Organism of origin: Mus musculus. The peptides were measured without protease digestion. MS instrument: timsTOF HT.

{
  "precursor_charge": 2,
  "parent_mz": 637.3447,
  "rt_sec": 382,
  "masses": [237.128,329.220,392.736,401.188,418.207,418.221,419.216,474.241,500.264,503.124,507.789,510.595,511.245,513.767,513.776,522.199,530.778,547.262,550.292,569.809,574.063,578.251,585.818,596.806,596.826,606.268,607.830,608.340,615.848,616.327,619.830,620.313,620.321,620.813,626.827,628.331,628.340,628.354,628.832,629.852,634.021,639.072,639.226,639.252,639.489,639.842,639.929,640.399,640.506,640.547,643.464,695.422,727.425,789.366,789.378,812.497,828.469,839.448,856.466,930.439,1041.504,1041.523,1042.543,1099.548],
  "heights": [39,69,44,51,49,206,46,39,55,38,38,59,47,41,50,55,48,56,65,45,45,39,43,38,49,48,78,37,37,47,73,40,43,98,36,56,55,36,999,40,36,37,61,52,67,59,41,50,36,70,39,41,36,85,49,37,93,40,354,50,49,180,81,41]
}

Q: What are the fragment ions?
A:
mz,ion
418.22,y3+ +WGR
547.26,y4+ +E
789.37,y6+ +NQ
329.22,b3+ +SKL
727.43,b6+ +RNQ
856.47,b7+ +E
1042.54,b8+ +W
550.29,b9++ +G
401.19,y3-NH3+
1041.52,y8-NH3+
839.45,b7-NH3+
828.47,a7+
628.34,precursor-H2O++
628.83,precursor-NH3++

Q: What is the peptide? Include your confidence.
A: SKLRNQEWGR (confident)

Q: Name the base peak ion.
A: The peak at m/z 628.832 is precursor-NH3++: the whole peptide after loss of ammonia.

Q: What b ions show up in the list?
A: b3, b6, b7, b8 and b9.

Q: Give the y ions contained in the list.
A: y3, y4 and y6.